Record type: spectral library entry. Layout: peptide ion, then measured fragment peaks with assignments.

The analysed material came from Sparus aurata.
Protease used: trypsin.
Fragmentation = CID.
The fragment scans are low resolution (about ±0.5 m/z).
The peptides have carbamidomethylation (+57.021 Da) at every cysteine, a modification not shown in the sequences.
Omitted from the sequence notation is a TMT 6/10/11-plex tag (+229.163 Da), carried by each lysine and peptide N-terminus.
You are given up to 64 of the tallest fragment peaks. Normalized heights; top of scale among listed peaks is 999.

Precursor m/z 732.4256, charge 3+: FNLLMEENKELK
230.30 / 66
376.37 / 160 [y1]
377.37 / 42
488.55 / 92 [y4++]
489.49 / 127 [y2 or b6++]
490.40 / 56
491.46 / 63 [b2]
531.57 / 171 [y9+++]
537.35 / 44
538.44 / 131
545.41 / 236
546.18 / 105
557.39 / 64
560.59 / 47
588.09 / 149
601.24 / 59
604.43 / 107 [b3]
610.18 / 333 [y6++]
618.43 / 72 [y3]
646.23 / 105
654.22 / 46
667.97 / 59
668.65 / 49
674.64 / 74 [y7++]
680.55 / 88
681.72 / 75
696.22 / 56
710.13 / 43
711.07 / 40
711.71 / 100
717.49 / 193 [b4]
718.50 / 106 [b4 isotope]
720.32 / 69
727.17 / 833
760.51 / 40
766.22 / 118
775.59 / 74
778.27 / 78
789.33 / 60
790.15 / 92
796.54 / 107 [y9++]
797.31 / 110
848.44 / 67 [b5]
853.34 / 80 [y10++]
854.22 / 354 [b10++]
855.16 / 107
881.06 / 74
906.44 / 66
909.89 / 272
910.60 / 211
911.22 / 209
912.44 / 47
977.55 / 111 [b6]
978.58 / 47 [b6 isotope]
983.53 / 140
984.29 / 195
1011.21 / 125
1011.99 / 117
1012.86 / 135
1019.41 / 521
1020.32 / 743
1021.33 / 999
1022.21 / 388
1106.53 / 100 [b7]
P(correct): 0.99

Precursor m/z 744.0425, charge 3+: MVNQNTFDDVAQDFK
315.10 / 44
375.01 / 83
376.36 / 448 [y1]
377.45 / 31 [y1 isotope]
383.85 / 43 [y4++]
419.19 / 68 [y5++]
435.29 / 87
436.44 / 72
458.51 / 37
459.48 / 53
460.27 / 57 [b2]
523.35 / 399 [y2]
524.49 / 36 [y2 isotope]
620.58 / 30
635.54 / 29
637.93 / 85
638.61 / 257 [y3 or b9-H2O++]
647.78 / 217 [b9++]
683.28 / 83
688.21 / 55
697.10 / 999 [b10++]
697.89 / 230
723.65 / 39
724.36 / 67
732.08 / 158
732.71 / 901 [b11++]
733.57 / 209
734.78 / 45
736.68 / 31
766.49 / 271 [y4]
767.51 / 46 [y4 isotope]
788.18 / 31
796.93 / 156 [b12++]
811.71 / 35
819.50 / 33 [y5-H2O]
820.51 / 38
837.45 / 306 [y5]
838.65 / 49
845.45 / 104 [b13-H2O++]
854.26 / 609 [b13++]
855.00 / 190
884.75 / 33
913.65 / 144
914.30 / 78
916.75 / 39
917.54 / 67 [b6]
918.56 / 60
919.34 / 38
927.87 / 835 [b14++]
928.93 / 30
941.45 / 79
997.96 / 132
1048.62 / 73
1049.54 / 123
1050.56 / 47
1051.64 / 30
1064.47 / 46 [b7]
1107.56 / 40
1248.42 / 29
1294.55 / 78 [b9]
1393.64 / 136 [b10]
1394.37 / 40
1464.60 / 84 [b11]
1465.67 / 40 [b11 isotope]
P(correct): 0.99

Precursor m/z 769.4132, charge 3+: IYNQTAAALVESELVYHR
312.31 / 148 [y2]
407.98 / 69
416.39 / 208
425.32 / 82
451.62 / 418
452.25 / 242 [y7++]
460.67 / 285
461.34 / 87
475.32 / 682 [y3]
476.27 / 188 [y3 isotope]
487.56 / 105
496.19 / 765
496.80 / 470
517.18 / 67 [y8++]
523.25 / 126
531.66 / 999
532.52 / 510
566.62 / 122 [y9++]
574.44 / 392 [y4]
575.44 / 83 [y4 isotope]
588.28 / 689 [b9++]
588.95 / 238
637.70 / 671 [b10++]
638.55 / 402
687.48 / 321 [y5]
688.49 / 98 [y5 isotope]
702.40 / 434 [b11++]
703.49 / 107
736.88 / 125
745.72 / 68
748.21 / 107
749.19 / 68
754.35 / 74
763.55 / 436 [parent-H2O+++]
801.36 / 355 [b13-H2O++]
810.54 / 109 [b13++]
816.49 / 186 [y6]
817.45 / 73 [y6 isotope]
867.03 / 432 [b14++]
867.92 / 93
903.50 / 291 [y7]
904.53 / 118 [y7 isotope]
916.56 / 350 [b15++]
917.47 / 82
920.48 / 162 [b6]
982.84 / 67 [y17++]
991.56 / 151 [b7]
1014.47 / 76 [y8-H2O]
1032.49 / 539 [y8]
1033.60 / 260 [y8 isotope]
1052.76 / 77
1062.54 / 342 [b8]
1063.45 / 205 [b8 isotope]
1066.52 / 240 [b17++]
1067.24 / 354
1076.12 / 89
1131.61 / 344 [y9]
1132.60 / 162 [y9 isotope]
1175.58 / 273 [b9]
1176.60 / 167 [b9 isotope]
1244.55 / 104 [y10]
1245.69 / 72 [y10 isotope]
1274.62 / 125 [b10]
1275.59 / 81 [b10 isotope]
P(correct): 0.99

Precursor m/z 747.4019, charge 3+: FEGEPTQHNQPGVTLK
376.38 / 45 [y1]
422.41 / 24
477.44 / 14
489.45 / 30 [y2]
506.46 / 21 [b2]
578.52 / 81 [b8++]
590.06 / 29
590.66 / 65
591.48 / 19
612.21 / 59
627.45 / 16
635.60 / 248 [b9++]
636.57 / 21
643.95 / 66
644.74 / 21
667.24 / 14
668.73 / 13
677.53 / 20
685.31 / 35
686.04 / 28
689.46 / 19
690.38 / 54
691.12 / 90
692.39 / 95 [b4]
693.37 / 30 [b4 isotope]
699.12 / 97
699.75 / 999 [b10++]
726.98 / 18
736.32 / 117
741.88 / 265 [parent-H2O+++]
742.76 / 14
766.34 / 22
767.36 / 24
768.28 / 16
774.96 / 68 [y12++]
775.76 / 74
776.64 / 28
812.11 / 18
817.29 / 29
818.04 / 33
825.87 / 86 [b13++]
826.69 / 95
842.96 / 34
843.60 / 361 [y6]
844.63 / 137 [y6 isotope]
845.74 / 20
867.71 / 53
868.69 / 16
876.39 / 19
890.53 / 14
915.57 / 32
924.43 / 21
933.34 / 28
953.89 / 13
954.72 / 24 [y7-NH3]
971.74 / 38 [y7]
1018.46 / 64 [b7]
1019.52 / 47 [b7 isotope]
1041.82 / 18
1042.70 / 16
1043.52 / 13
1085.55 / 34
1086.60 / 18
1155.45 / 25
P(correct): 0.99